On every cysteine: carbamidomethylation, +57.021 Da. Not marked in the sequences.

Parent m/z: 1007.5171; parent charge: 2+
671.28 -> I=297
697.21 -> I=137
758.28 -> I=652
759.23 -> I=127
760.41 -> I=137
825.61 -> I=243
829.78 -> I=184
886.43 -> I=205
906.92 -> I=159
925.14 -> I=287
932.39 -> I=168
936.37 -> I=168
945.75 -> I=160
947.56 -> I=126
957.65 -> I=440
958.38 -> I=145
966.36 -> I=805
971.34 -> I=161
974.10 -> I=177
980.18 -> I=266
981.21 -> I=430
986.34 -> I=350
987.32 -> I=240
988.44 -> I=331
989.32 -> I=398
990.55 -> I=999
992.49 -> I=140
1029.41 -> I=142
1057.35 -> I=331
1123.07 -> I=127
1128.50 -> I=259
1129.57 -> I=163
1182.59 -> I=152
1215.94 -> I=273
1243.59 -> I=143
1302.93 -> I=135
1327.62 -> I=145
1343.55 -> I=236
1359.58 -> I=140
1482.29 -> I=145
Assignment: [+42.0106]-M[+15.9949]DITQILLAAQSPDGNLR
Chance of being right: 90%
Competing matches: none
Formula: C85H144N24O30S
Explained intensity: 35%
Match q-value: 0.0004
Neutral mass: 2013.020 Da
Order not fixed by the main ion series: M1-I6, P13-R18
Matched peaks: y6 = 671.28; y7 = 758.28; y8 = 886.43; y9 = 957.65; b6 = 760.41; b8 = 986.34; b9 = 1057.35; b10 = 1128.50; b12 = 1343.55; a8 = 958.38; y7 M+1 = 759.23; b8 M+1 = 987.32; b10 M+1 = 1129.57

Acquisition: Digestion was done with trypsin. The fragments were produced by CID. Fragment tolerance: 0.5 m/z.